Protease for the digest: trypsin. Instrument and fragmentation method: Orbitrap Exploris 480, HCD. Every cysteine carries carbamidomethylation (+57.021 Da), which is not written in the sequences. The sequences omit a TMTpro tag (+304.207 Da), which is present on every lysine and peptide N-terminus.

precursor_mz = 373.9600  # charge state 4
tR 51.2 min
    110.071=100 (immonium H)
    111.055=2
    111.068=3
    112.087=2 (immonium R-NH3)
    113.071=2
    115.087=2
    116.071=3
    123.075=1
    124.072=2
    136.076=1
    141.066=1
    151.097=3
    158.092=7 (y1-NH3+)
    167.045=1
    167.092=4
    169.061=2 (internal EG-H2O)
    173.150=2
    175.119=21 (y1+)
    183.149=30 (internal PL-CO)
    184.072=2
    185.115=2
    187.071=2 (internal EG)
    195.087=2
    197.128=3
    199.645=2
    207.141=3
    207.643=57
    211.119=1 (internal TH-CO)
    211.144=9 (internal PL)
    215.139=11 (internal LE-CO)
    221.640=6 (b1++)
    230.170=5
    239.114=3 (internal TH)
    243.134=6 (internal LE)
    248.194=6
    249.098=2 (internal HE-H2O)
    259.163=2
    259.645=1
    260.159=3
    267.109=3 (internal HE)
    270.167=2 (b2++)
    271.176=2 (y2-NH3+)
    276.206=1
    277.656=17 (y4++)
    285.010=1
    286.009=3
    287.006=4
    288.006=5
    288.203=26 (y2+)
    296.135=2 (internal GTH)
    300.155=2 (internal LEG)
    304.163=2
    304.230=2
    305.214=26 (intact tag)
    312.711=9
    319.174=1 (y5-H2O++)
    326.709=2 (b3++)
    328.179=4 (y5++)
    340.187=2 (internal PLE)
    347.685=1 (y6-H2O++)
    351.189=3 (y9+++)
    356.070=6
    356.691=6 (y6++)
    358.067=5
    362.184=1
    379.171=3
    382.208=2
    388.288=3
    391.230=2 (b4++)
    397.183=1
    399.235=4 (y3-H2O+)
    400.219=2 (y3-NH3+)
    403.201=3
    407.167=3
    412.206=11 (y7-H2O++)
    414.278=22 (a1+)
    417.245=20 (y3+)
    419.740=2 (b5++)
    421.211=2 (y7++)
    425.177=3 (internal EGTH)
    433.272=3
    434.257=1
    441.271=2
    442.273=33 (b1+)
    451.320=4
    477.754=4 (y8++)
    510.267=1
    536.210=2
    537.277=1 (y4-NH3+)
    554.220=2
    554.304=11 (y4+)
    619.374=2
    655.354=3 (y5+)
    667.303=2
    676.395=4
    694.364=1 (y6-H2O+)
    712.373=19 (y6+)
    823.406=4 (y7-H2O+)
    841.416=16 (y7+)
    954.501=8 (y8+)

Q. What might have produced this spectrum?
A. HPLEGTHELR
Confidence: 99%